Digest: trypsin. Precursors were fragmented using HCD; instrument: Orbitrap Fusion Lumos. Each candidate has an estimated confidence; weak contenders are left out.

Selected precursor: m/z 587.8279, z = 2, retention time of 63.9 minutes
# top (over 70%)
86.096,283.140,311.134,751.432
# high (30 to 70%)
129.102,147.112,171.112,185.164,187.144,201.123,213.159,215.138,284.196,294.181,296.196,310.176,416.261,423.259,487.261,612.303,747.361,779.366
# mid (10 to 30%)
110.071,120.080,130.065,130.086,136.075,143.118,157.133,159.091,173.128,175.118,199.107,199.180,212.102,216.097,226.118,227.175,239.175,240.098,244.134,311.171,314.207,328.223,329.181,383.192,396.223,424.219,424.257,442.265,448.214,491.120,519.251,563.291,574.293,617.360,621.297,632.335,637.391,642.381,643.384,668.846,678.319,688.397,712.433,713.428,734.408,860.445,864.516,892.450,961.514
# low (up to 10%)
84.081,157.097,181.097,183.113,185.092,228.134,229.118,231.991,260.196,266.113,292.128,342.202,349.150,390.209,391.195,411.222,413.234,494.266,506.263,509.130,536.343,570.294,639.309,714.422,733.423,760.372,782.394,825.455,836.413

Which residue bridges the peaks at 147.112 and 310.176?
With a residue mass of 163.063, tyrosine (Y) matches the gap of 163.064.

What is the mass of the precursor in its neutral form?
Neutral mass: 1173.641 Da; formula: (m/z − 1.00728) × 2.

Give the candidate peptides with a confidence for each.
- YFLSQILYK - 99%

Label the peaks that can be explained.
y_1 at 147.112, y_2 at 310.176, y_3 at 423.259, y_4 at 536.343, y_6 at 751.432, y_7 at 864.516, b_2 at 311.134, b_3 at 424.219, b_5 at 639.309, y_1-H2O at 129.102, y_1-NH3 at 130.086, y_6-H2O at 733.423, y_6-NH3 at 734.408, b_5-H2O at 621.297, a_2 at 283.140, a_3 at 396.223, int. LSQ-H2O at 311.171, int. LSQ at 329.181, int. LSQI at 442.265, immonium K-NH3 at 84.081, immonium L/I at 86.096, immonium F at 120.080, immonium Y at 136.075